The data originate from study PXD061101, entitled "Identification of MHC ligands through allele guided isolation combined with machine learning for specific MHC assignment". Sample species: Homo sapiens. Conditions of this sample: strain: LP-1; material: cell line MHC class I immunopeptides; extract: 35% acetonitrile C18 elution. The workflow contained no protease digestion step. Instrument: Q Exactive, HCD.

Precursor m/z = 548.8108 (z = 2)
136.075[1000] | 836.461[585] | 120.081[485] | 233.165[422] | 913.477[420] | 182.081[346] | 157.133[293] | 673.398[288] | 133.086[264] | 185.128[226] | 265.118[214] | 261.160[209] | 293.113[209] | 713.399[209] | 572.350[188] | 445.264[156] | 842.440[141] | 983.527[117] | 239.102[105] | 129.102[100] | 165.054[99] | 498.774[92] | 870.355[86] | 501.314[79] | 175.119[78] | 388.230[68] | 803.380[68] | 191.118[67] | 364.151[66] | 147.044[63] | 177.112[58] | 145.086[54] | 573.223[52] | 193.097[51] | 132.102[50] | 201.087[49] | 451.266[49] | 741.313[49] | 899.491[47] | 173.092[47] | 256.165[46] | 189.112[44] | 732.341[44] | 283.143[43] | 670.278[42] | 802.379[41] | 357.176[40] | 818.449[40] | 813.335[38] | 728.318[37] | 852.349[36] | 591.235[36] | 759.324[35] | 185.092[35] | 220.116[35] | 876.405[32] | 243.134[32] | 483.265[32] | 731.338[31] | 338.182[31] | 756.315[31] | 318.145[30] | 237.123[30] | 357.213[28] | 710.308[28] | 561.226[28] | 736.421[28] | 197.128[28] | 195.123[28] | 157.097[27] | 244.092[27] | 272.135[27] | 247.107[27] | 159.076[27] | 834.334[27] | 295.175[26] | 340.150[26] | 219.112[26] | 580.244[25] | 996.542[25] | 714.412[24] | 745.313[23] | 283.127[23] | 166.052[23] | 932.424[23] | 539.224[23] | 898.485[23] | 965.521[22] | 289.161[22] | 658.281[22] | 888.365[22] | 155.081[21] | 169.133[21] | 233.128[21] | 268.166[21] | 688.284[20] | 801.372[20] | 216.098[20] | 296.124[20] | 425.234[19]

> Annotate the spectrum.
- 175.12: y1 +R
- 289.16: y2 +N
- 388.23: y3 +V
- 501.31: y4 +I
- 572.35: y5 +A
- 673.40: y6 +T
- 836.46: y7 +Y
- 983.53: y8 +F
- 261.16: b2 +IF
- 272.14: y2-NH3
- 818.45: y7-H2O
- 965.52: y8-H2O
- 483.27: y8-H2O++
- 233.17: a2
- 155.08: int(TA-H2O)
- 157.13: int(AI-CO)
- 173.09: int(TA)
- 185.13: int(AI)
- 237.12: int(YT-CO)
- 247.11: int(YT-H2O)
- 265.12: int(YT)
- 120.08: Imm-F
- 136.08: Imm-Y

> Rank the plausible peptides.
IFYTAIVNR
Probability: 0.99

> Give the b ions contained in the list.
b2.

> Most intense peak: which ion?
That peak, m/z 136.075, is Imm-Y: the immonium ion of tyrosine.

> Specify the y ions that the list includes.
y1, y2, y3, y4, y5, y6, y7 and y8.